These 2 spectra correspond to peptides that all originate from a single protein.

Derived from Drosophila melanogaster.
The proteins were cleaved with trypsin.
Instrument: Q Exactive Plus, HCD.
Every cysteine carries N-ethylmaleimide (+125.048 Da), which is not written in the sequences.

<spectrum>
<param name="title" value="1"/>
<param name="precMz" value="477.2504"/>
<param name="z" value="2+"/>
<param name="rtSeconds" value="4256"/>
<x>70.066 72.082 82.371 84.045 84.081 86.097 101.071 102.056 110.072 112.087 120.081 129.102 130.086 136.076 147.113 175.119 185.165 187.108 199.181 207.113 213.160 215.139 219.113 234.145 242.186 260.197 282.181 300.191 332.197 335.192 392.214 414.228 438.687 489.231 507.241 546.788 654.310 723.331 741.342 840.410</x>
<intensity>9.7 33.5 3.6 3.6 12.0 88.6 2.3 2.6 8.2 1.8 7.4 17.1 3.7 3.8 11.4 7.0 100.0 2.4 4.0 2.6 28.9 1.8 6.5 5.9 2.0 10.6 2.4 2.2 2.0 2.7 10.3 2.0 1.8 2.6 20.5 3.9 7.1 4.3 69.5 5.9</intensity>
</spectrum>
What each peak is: y1 +K 147.113; y2 +S 234.145; y3 +T 335.192; y4 +G 392.214; y5 +N(+0.98) 507.241; y6 +F 654.310; y7 +S 741.342; y8 +V 840.410; b2 +LV 213.160; b3 +S 300.191; y1-H2O 129.102; y1-NH3 130.086; y5-H2O 489.231; y7-H2O 723.331; b3-H2O 282.181; a2 185.165; internal VS 187.108; immonium V 72.082; immonium K-NH3 84.081; immonium L/I 86.097; immonium F 120.081
ID: LVSFN(+0.98)GTSK
Confidence in the match: 99%

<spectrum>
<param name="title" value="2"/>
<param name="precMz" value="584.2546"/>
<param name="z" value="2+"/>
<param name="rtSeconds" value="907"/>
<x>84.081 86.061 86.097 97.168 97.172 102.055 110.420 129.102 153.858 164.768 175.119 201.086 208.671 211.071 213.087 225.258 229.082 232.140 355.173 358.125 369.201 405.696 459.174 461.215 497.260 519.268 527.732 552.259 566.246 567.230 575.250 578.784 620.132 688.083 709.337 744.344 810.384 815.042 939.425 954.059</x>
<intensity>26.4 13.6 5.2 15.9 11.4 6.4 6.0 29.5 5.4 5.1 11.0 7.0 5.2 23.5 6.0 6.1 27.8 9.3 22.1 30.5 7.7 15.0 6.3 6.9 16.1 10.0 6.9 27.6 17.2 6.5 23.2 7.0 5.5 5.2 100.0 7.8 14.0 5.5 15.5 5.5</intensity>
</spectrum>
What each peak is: y1 +R 175.119; y2 +G 232.140; y3 +H 369.201; y4 +Q 497.260; y6 +PD 709.337; y6²⁺ 355.173; y7 +T 810.384; y7²⁺ 405.696; y8 +E 939.425; y9²⁺ +D 527.732; b2 +(+42.01)-AD 229.082; b3 +E 358.125; b4 +T 459.174; y8-H2O²⁺ 461.215; b2-H2O 211.071; a1 86.061; a2 201.086; prec-H2O²⁺ 575.250; internal PD 213.087; immonium E 102.055
ID: (+42.01)-ADETPDQHGR
Confidence in the match: 90%

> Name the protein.
Protein transport protein Sec31A (Sec31, A0A0B4LEZ1).

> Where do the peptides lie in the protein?
LVSFNGTSK (392-400), ADETPDQHGR (437-446).

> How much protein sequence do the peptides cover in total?
They cover 19 of 1260 residues (2%).